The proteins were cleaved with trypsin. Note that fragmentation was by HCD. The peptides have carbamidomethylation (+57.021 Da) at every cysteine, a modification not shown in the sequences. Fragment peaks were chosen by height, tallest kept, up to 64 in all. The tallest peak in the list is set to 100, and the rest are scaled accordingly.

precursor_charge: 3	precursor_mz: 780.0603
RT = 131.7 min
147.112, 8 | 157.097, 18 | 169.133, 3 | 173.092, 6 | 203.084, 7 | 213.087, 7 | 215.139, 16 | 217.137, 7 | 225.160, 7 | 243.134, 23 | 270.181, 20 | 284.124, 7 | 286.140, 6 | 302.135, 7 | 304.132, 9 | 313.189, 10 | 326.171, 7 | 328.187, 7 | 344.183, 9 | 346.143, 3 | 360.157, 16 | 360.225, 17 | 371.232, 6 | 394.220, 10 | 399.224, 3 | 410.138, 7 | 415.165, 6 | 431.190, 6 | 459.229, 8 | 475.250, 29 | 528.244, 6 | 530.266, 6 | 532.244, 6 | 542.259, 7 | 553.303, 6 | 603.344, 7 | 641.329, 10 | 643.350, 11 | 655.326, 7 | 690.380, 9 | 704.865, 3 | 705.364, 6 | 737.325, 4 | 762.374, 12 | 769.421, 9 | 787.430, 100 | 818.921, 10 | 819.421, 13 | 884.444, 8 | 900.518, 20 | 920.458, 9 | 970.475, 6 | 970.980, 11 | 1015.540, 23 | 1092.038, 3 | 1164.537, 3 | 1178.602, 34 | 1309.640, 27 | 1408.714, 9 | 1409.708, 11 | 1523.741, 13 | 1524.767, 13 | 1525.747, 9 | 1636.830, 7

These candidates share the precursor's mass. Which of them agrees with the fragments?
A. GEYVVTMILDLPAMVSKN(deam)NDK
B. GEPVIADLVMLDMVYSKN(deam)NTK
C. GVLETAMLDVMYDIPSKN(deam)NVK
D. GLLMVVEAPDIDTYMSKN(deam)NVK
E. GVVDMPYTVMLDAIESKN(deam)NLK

C
Matched b and y ions stand at 1 for A, 2 for B, 23 for C, 6 for D and 2 for E.

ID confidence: 95%
Runners-up: GVLETAMLDVMYDIPSKNN(deam)VK 5%
Interpreted peaks, assuming the first: 147.112 -> y1 | 157.097 -> b2 | 173.092 -> TA internal | 203.084 -> AM internal | 215.139 -> LE-CO internal | 243.134 -> LE internal | 270.181 -> b3 | 284.124 -> ETA-H2O internal | 302.135 -> ETA internal | 304.132 -> TAM internal | 313.189 -> PSK internal | 326.171 -> DIP internal | 328.187 -> LDV internal | 344.183 -> LET internal | 346.143 -> DVM internal | 360.157 -> MLD internal | 360.225 -> y3 | 394.220 -> y7++ | 399.224 -> b4 | 410.138 -> MYD internal | 459.229 -> MLDV internal | 475.250 -> y4 | 542.259 -> PSKN(deam)N internal | 553.303 -> b6-H2O | 603.344 -> y5 | 641.329 -> PSKN(deam)NV internal | 655.326 -> y11++ | 690.380 -> y6 | 704.865 -> y12++ | 762.374 -> y13++ | 769.421 -> y7-H2O | 787.430 -> y7 | 818.921 -> y14++ | 819.421 -> y14++ isotope | 884.444 -> y15++ | 900.518 -> y8 | 970.475 -> y17++ | 970.980 -> y17++ isotope | 1015.540 -> y9 | 1178.602 -> y10 | 1309.640 -> y11 | 1408.714 -> y12 | 1409.708 -> y12 isotope | 1523.741 -> y13 | 1636.830 -> y14